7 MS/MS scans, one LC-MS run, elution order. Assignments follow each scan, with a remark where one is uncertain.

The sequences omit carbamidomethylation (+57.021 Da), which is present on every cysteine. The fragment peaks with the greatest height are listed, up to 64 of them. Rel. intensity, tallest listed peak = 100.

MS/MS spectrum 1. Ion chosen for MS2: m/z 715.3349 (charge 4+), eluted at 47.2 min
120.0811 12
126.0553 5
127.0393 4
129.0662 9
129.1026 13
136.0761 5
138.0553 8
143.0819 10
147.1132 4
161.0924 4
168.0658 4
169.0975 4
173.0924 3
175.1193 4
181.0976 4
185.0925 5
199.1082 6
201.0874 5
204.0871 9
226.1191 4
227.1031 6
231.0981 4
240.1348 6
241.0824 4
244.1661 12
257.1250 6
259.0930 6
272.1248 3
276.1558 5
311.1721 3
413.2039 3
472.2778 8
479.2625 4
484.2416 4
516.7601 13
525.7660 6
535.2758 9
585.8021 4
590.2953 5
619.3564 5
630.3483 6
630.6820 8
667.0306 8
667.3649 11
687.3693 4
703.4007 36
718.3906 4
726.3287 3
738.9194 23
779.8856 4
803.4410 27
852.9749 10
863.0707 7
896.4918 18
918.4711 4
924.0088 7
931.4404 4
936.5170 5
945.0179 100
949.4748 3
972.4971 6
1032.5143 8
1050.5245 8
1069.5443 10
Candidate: AAQ[Deamidated]PPTETAESSQ[Deamidated]AEEEKDAVDEAKPK
Conf.: 85%
Ion assignments: 129.1026 y1-H2O, 244.1661 y2, 143.0819 b2, 863.0707 y24 3+, 972.4971 y9, 687.3693 y6, 931.4404 y17 2+, 779.8856 y14 2+, 147.1132 y1, 272.1248 b3

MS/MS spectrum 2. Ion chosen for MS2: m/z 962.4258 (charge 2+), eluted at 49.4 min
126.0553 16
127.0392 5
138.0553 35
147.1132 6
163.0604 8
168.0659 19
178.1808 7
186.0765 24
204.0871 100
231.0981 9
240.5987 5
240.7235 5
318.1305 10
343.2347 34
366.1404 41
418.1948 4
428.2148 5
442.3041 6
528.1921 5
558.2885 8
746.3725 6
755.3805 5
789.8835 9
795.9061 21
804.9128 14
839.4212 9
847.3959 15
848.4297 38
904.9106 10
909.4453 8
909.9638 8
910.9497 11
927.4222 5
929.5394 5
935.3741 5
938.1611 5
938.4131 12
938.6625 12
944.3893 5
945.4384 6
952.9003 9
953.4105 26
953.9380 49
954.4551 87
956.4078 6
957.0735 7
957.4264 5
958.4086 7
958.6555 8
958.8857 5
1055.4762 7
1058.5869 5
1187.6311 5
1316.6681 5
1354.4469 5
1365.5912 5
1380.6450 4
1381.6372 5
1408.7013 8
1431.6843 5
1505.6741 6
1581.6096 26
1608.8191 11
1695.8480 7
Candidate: DDDFDEEETEEKVPVK
Conf.: 99%
Ion assignments: 343.2347 y3, 953.4105 p-H2O 2+, 1581.6096 b13, 847.3959 y14 2+, 904.9106 y15 2+, 789.8835 y13 2+, 442.3041 y4, 147.1132 y1, 929.5394 y8, 1431.6843 y12, 1058.5869 y9, 1316.6681 y11, 1354.4469 b11, 1187.6311 y10

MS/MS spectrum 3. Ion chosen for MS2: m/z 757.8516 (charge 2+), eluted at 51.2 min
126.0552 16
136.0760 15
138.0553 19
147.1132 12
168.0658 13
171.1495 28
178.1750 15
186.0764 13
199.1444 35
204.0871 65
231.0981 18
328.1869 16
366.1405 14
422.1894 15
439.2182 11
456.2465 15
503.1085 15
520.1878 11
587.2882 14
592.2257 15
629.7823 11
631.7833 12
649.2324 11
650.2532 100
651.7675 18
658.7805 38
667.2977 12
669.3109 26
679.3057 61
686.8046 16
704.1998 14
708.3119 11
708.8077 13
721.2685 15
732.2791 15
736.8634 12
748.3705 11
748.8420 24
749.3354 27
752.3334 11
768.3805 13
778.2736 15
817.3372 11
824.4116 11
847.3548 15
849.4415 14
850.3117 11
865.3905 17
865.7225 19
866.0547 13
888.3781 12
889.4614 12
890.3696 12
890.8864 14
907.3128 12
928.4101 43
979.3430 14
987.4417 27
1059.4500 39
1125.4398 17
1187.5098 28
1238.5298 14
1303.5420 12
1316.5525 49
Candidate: VVEQMCVTQ[Deamidated]YQ[Deamidated]K
Conf.: 95%
Ion assignments: 1316.5525 y10, 928.4101 y7, 1059.4500 y8, 658.7805 y10 2+, 199.1444 b2, 171.1495 a2, 1187.5098 y9, 749.3354 p-NH3 2+, 669.3109 y5, 748.8420 p-H2O 2+, 231.0981 internal TQ[Deamidated], 328.1869 b3, 422.1894 y3-NH3, 136.0760 Y immonium, 456.2465 b4, 587.2882 b5, 708.8077 y11 2+ 13C, 768.3805 y6, 147.1132 y1, 439.2182 y3, 708.3119 y11 2+

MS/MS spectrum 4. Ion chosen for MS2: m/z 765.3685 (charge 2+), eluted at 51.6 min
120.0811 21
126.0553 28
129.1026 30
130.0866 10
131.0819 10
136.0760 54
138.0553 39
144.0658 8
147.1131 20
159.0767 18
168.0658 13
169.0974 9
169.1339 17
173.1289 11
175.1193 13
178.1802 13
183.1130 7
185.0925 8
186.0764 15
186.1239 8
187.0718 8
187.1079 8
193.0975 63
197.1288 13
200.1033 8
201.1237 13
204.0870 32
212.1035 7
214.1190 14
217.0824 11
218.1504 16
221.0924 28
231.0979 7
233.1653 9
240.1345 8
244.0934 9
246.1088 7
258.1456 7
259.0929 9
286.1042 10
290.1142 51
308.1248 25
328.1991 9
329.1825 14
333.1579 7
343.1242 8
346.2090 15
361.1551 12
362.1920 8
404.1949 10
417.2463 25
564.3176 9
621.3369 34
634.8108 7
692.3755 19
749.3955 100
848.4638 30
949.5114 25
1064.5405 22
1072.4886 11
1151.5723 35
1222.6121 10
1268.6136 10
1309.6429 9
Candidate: GYSASDTVGAGFAQAK
Conf.: 99%
Ion assignments: 749.3955 y8, 193.0975 a2, 136.0760 Y immonium, 290.1142 b3-H2O, 1151.5723 y12, 621.3369 y6, 129.1026 y1-H2O, 848.4638 y9, 221.0924 b2, 417.2463 y4, 308.1248 b3, 949.5114 y10, 1064.5405 y11, 120.0811 F immonium, 147.1131 y1, 692.3755 y7, 159.0767 internal SA, 218.1504 y2, 346.2090 y3, 329.1825 y3-NH3, 201.1237 y2-NH3, 361.1551 b4-H2O, 217.0824 internal DT, 1222.6121 y13, 130.0866 y1-NH3, 404.1949 internal GFAQ, 131.0819 internal SA-CO, 328.1991 y3-H2O, 1309.6429 y14, 564.3176 y5, 200.1033 internal AQ, 240.1345 internal TVG-H2O, 333.1579 internal GAGF, 246.1088 internal SAS, 258.1456 internal TVG

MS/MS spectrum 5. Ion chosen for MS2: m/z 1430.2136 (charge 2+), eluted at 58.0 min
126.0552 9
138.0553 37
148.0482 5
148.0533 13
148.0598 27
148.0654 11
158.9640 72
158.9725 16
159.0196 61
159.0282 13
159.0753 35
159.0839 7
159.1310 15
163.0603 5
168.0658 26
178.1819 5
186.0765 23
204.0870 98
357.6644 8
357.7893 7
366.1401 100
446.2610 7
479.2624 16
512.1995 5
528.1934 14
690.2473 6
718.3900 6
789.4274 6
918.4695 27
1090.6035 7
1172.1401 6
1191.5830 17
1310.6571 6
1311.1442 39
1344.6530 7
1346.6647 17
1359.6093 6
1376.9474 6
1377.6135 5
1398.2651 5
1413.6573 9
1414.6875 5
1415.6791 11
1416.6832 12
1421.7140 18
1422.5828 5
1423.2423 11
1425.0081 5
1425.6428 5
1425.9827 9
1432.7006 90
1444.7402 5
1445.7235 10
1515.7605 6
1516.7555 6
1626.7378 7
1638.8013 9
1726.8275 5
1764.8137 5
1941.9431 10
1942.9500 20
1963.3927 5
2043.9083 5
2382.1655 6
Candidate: APAPAAPAAAEPQ[Deamidated]AEAPAAAASSEQSVAVKE
Conf.: 80%
Ion assignments: 148.0598 y1, 918.4695 b11, 1942.9500 y20 13C, 1421.7140 p-NH3 2+, 479.2624 b6, 1416.6832 b16 13C, 1415.6791 b16, 1941.9431 y20, 446.2610 y4, 1344.6530 b15, 718.3900 b9, 1516.7555 y16 13C, 789.4274 b10, 1310.6571 y28 2+, 1515.7605 y16, 1444.7402 y15

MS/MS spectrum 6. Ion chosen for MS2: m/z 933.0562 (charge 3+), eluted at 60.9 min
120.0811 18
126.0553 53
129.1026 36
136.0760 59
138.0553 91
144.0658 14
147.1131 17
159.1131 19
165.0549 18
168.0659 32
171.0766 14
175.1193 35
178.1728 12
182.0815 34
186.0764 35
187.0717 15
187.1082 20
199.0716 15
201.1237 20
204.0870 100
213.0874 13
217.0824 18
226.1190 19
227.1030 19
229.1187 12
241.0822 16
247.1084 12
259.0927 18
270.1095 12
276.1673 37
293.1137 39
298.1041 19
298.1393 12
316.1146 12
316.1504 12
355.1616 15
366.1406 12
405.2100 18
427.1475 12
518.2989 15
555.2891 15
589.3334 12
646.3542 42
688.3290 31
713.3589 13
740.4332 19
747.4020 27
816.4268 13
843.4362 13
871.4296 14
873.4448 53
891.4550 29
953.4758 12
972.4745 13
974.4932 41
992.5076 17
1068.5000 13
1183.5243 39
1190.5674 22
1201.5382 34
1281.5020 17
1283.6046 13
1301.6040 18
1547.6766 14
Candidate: SDISERPS[Phospho]VDDVESETGS[Phospho]TGALETR
Conf.: 80%
Not ruled out: SDIS[Phospho]ERPSVDDVESETGS[Phospho]TGALETR [5%]
Too few site-determining ions to place the modification firmly.
Ion assignments, taking the likeliest candidate: 873.4448 y9-H3PO4, 646.3542 y6, 974.4932 y10-H3PO4, 1183.5243 b11-H3PO4, 276.1673 y2, 175.1193 y1, 688.3290 b6, 747.4020 y7, 1190.5674 y12-H3PO4, 405.2100 y3, 1281.5020 b11, 518.2989 y4, 1068.5000 b10-H3PO4, 816.4268 y8-H3PO4, 298.1393 b3-H2O, 953.4758 b9-H3PO4, 589.3334 y5, 316.1504 b3

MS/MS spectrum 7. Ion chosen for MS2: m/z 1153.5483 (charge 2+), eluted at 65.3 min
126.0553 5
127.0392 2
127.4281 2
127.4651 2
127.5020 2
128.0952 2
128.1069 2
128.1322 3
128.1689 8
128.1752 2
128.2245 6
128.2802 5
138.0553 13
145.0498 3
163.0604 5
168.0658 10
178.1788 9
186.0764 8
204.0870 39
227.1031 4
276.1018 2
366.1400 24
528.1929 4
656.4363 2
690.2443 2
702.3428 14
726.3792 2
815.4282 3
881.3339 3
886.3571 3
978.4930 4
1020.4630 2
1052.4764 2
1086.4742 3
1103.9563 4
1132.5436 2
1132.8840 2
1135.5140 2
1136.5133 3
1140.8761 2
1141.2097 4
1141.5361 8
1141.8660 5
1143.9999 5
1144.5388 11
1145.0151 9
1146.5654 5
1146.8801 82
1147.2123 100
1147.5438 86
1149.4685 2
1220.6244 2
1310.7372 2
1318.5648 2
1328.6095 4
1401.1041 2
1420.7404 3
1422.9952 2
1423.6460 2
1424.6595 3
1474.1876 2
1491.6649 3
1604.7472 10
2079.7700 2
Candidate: HSSATESADSIEIYIPEAQ[Deamidated]TR
Conf.: 70%
Ion assignments: 702.3428 y6, 1144.5388 p-H2O 2+, 1604.7472 b15, 978.4930 y8, 1328.6095 b13, 1491.6649 b14, 815.4282 y7, 886.3571 b9, 1086.4742 b11, 1420.7404 y12, 1220.6244 y10

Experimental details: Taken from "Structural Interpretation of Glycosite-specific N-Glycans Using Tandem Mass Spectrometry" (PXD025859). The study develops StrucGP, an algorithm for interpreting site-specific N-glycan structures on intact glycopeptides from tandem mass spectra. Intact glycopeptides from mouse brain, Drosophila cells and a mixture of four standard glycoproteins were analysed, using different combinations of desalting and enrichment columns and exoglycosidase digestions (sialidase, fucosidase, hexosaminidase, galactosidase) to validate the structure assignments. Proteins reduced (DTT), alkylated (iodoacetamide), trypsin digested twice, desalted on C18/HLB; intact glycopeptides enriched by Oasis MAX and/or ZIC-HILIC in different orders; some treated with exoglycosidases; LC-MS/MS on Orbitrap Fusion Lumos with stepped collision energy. Sample details: organism: Mus musculus; material: brain; treatment: sialidase. The sample was digested using trypsin. Mass spectrometer: Orbitrap Fusion Lumos. Fragmentation method: HCD.